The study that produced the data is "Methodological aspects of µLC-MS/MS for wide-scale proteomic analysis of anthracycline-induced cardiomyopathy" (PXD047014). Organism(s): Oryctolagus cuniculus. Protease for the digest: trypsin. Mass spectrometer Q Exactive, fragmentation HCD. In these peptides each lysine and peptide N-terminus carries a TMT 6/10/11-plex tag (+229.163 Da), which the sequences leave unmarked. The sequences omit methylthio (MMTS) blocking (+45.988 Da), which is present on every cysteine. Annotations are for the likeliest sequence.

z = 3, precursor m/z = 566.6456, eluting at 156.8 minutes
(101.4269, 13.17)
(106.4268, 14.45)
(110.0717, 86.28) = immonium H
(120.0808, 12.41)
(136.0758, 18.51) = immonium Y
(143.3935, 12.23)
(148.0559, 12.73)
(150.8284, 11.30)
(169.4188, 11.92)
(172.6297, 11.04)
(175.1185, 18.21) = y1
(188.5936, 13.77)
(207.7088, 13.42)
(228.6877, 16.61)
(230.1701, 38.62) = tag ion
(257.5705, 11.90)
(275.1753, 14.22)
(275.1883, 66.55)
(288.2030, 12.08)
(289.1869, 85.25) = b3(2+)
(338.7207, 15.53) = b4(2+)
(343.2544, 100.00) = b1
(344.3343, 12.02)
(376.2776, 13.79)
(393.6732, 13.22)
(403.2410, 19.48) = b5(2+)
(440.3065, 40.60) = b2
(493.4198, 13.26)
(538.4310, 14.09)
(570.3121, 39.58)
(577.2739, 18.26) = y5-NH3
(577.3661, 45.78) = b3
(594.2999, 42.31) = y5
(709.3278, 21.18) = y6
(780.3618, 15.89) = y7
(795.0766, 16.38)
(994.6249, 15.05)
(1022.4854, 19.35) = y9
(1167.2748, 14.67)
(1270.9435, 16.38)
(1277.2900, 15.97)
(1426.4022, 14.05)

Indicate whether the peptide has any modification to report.
No modification to report.

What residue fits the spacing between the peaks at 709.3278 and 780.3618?
With a residue mass of 71.0371, alanine (A) matches the gap of 71.0340.

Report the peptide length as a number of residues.
Residue count: 13.

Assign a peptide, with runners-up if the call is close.
IPHVELADAGQYR [confident, 99%]